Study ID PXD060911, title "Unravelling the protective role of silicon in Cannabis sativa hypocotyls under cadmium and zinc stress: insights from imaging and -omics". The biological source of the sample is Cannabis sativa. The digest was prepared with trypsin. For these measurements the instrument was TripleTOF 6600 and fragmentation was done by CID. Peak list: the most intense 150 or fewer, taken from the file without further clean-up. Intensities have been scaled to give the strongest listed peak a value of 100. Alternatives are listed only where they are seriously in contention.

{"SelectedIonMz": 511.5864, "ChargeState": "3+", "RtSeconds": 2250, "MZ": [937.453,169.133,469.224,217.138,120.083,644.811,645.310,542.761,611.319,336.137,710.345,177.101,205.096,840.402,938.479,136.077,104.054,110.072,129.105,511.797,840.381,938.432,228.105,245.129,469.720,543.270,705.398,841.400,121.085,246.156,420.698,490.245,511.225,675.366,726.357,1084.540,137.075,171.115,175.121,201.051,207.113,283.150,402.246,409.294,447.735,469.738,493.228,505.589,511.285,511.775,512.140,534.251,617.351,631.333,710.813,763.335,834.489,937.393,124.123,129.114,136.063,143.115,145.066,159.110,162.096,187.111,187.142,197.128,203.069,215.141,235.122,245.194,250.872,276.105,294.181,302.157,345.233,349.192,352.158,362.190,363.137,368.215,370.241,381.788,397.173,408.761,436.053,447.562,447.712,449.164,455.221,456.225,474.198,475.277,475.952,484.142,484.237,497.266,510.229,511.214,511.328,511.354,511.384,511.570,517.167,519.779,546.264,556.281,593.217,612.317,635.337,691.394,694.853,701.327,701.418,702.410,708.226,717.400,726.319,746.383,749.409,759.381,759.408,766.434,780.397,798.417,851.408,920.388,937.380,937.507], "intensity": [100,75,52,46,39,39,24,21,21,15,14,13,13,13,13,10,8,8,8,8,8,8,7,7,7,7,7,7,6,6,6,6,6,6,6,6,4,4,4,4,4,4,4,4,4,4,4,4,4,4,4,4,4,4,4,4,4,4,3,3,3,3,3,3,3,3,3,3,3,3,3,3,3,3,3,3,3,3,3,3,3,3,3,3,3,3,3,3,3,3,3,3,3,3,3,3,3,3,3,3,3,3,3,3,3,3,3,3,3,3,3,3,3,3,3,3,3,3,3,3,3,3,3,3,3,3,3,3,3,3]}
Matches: {"LMGFFPNDHEVAR": 0.99}
Mass error: +8.6 ppm | Matched intensity: 52% | Bonds covered: 9 of 12 | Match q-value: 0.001 | From protein: NADH-ubiquinone oxidoreductase 21kDa subunit N-terminal domain-containing protein (G4B88_010579, A0A7J6G894) | Residues: 85-97 | Organism: Cannabis sativa | Observed mass: 1531.737 Da
Ions assigned: [(937.453, "y8"), (469.224, "y8^2"), (217.138, "a2"), (120.083, "Imm-F"), (644.811, "y11^2"), (645.310, "y11^2 M+1"), (542.761, "y9^2"), (611.319, "y5"), (336.137, "int MGF"), (177.101, "int GF-CO"), (205.096, "int GF"), (840.402, "y7"), (104.054, "Imm-M"), (110.072, "Imm-H"), (245.129, "b2"), (841.400, "y7 M+1"), (121.085, "Imm-F M+1"), (246.156, "y2"), (420.698, "y7^2"), (726.357, "y6"), (1084.540, "y9"), (171.115, "int VA"), (175.121, "y1"), (505.589, "p-H2O^3"), (534.251, "y9-NH3^2"), (129.114, "Imm-R"), (302.157, "b3"), (474.198, "int FPND"), (612.317, "y5 M+1"), (701.327, "y12-H2O^2")]